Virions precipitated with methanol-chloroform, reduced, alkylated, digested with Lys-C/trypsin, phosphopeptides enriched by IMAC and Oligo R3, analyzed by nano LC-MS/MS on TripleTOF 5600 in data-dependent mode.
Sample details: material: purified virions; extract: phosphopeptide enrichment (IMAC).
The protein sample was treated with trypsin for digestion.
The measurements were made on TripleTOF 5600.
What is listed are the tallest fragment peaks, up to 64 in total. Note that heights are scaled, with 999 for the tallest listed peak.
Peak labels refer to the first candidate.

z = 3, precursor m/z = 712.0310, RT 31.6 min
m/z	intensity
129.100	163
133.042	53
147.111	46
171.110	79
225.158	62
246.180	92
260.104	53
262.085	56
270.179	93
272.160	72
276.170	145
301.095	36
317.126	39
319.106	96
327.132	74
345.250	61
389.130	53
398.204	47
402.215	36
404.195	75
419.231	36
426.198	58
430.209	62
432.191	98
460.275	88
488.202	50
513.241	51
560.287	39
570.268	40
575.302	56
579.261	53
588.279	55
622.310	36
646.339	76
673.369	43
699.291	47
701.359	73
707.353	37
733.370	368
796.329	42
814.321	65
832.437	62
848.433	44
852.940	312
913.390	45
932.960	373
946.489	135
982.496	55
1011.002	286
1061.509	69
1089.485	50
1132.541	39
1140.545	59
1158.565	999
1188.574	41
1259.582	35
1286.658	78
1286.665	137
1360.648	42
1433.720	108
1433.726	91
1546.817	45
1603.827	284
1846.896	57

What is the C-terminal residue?
K (lysine).

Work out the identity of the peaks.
{"y1": 147.111, "y2": 246.180, "y3": 345.250, "y4": 460.275, "y5": 575.302, "y6": 646.339, "y7": 733.370, "y8": 832.437, "y9": 946.489, "y10": 1061.509, "y11": 1158.565, "y12": 1286.658, "y13": 1433.726, "y14": 1546.817, "y15": 1603.827, "y16²⁺": 852.940, "y17²⁺": 932.960, "y17³⁺": 622.310, "y18²⁺": 982.496, "y19²⁺": 1011.002, "b2": 171.110, "b3": 270.179, "b4": 430.209, "b6": 588.279, "b7": 701.359, "b8": 848.433, "y1-H2O": 129.100, "y11-H2O": 1140.545, "y17-H2O": 1846.896, "b5-H2O": 513.241, "b6-H2O": 570.268, "a4": 402.215, "a6": 560.287, "a7": 673.369, "int(VC[Carbamidomethyl])": 260.104, "int(C[Carbamidomethyl]T)": 262.085, "int(TGI)": 272.160, "int(FK)": 276.170, "int(C[Carbamidomethyl]TG-H2O)": 301.095, "int(GVC[Carbamidomethyl])": 317.126, "int(C[Carbamidomethyl]TG)": 319.106, "int(SADD)": 389.130, "int(TGIF)": 419.231, "int(PDNV)": 426.198, "int(C[Carbamidomethyl]TGI)": 432.191, "imm. C(cam)": 133.042}

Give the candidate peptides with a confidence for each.
IGVC[Carbamidomethyl]TGIFKPDNVSADDVVK
Confidence in the match: almost certain, 99%
Other candidates: n/a